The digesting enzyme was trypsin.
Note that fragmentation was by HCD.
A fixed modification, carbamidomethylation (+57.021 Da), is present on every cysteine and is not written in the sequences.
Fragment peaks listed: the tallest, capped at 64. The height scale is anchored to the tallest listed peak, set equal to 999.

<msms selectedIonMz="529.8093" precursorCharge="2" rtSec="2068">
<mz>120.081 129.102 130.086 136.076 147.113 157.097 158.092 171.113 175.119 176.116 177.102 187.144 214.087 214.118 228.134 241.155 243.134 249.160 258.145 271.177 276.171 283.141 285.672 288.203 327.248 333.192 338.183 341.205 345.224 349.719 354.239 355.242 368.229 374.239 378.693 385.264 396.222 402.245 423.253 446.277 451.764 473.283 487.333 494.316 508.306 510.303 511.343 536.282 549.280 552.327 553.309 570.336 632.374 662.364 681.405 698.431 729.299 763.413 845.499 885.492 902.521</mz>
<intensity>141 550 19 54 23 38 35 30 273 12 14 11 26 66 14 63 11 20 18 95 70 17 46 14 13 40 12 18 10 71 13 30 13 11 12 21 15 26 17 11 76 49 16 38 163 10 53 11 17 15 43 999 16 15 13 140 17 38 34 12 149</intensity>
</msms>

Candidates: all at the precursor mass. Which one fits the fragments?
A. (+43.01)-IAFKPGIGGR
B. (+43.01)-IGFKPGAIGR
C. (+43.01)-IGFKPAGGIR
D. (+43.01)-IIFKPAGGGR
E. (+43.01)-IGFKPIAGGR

(+43.01)-IGFKPAGGIR, choice C.

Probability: 0.99
Interpreted peaks:
| m/z | ion |
|---|---|
| 570.336 | y6 |
| 129.102 | a1 |
| 175.119 | y1 |
| 902.521 | y9 |
| 120.081 | imm F |
| 698.431 | y7 |
| 271.177 | y2-NH3 |
| 451.764 | y9++ |
| 349.719 | y7++ |
| 276.171 | internal FK |
| 214.118 | b2 |
| 473.283 | y5 |
| 285.672 | y6++ |
| 553.309 | y6-NH3 |
| 333.192 | a3 |
| 157.097 | b1 |
| 158.092 | y1-NH3 |
| 845.499 | y8 |
| 171.113 | internal GI |
| 402.245 | y4 |
| 341.205 | y7-NH3++ |
| 283.141 | internal PAGG |
| 423.253 | y8++ |
| 396.222 | internal PAGGI |
| 288.203 | y2 |
| 228.134 | internal GGI |
| 681.405 | y7-NH3 |
| 885.492 | y9-NH3 |
| 345.224 | y3 |